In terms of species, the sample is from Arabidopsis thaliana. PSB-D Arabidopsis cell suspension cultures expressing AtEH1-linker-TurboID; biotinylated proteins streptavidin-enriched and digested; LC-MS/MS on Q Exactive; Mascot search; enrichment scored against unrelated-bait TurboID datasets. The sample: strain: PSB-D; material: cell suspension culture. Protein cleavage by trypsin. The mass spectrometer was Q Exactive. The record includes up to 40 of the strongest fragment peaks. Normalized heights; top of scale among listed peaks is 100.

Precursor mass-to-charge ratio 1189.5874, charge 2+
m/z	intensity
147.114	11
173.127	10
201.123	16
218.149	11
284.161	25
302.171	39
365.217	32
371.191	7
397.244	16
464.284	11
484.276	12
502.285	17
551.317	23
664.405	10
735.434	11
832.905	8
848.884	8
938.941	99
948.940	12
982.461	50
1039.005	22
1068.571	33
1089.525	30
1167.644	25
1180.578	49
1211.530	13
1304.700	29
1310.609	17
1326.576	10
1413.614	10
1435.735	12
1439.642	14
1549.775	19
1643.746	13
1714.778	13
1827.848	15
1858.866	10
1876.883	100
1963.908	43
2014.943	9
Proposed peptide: SLTLSPDDNMHVEGFALSVFAK (prob. 99%)
PTMs: none
Elemental formula: C106H164N26O34S
Theoretical neutral mass: 2377.1624 Da
Precursor mass error: -0.9 ppm
Share of listed intensity explained: 96%
Bonds covered: 18 of 21
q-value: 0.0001
Measured neutral mass: 2377.160 Da
Order not fixed by the main ion series: S1-L2, P6-D7, G14-F15
Peak labels:
y1: 147.114
y2: 218.149
y3: 365.217
y4: 464.284
y5: 551.317
y6: 664.405
y7: 735.434
y10: 1068.571
y11: 1167.644
y12: 1304.700
y13: 1435.735
y14: 1549.775
y15++: 832.905
y17: 1876.883
y17++: 938.941
y18: 1963.908
y18++: 982.461
y19++: 1039.005
y20++: 1089.525
b2: 201.123
b3: 302.171
b5: 502.285
b11: 1211.530
b12: 1310.609
b13: 1439.642
b15: 1643.746
b16: 1714.778
b17: 1827.848
y17-H2O: 1858.866
b3-H2O: 284.161
b4-H2O: 397.244
b5-H2O: 484.276
b16-H2O++: 848.884
b18-H2O++: 948.940
a2: 173.127
precursor-H2O++: 1180.578